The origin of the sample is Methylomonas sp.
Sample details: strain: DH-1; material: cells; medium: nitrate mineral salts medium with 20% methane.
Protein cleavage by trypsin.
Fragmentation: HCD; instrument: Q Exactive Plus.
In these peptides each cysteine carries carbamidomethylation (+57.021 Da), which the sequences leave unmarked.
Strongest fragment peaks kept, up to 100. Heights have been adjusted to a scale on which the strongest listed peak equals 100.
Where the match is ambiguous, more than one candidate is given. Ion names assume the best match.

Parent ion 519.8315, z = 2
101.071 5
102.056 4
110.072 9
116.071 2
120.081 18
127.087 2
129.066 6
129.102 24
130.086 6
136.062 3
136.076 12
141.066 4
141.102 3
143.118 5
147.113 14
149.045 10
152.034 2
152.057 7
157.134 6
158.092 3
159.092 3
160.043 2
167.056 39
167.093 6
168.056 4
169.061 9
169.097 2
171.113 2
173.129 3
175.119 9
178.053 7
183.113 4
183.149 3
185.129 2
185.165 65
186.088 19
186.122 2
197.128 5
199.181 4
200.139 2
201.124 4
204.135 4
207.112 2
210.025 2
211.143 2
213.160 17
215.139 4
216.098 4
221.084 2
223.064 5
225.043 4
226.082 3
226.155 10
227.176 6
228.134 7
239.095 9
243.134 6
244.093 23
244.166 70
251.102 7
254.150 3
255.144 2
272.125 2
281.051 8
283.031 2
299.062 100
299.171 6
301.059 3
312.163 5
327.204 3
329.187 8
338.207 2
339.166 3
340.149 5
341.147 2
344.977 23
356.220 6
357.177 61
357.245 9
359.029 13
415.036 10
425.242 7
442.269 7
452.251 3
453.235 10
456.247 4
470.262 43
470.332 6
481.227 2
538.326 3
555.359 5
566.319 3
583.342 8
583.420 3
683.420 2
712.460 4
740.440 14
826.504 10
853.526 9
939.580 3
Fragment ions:
ion	m/z
y1 +K	147.11
y2 +P	244.17
y3 +I	357.25
y4 +L	470.33
y5 +I	583.42
y6 +E	712.46
y7 +N	826.50
y8 +L	939.58
b2 +VL	213.16
b3 +N	327.20
b4 +E	456.25
y1-H2O	129.10
y1-NH3	130.09
y2-H2O	226.16
a2	185.17
int(EIL-H2O)	338.21
int(LNE-H2O)	339.17
int(EIL)	356.22
int(LNE)	357.18
int(LNEI)	470.26
imm. E	102.06
Suggested sequence: VLNEILIPK, 0.99
Modifications: none
Molecular formula: C49H87N11O13
Cleavages seen: 8 of 8
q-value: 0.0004
From protein: Polyphosphate kinase (ppk, A0AA91I696)
Position in protein: 101-109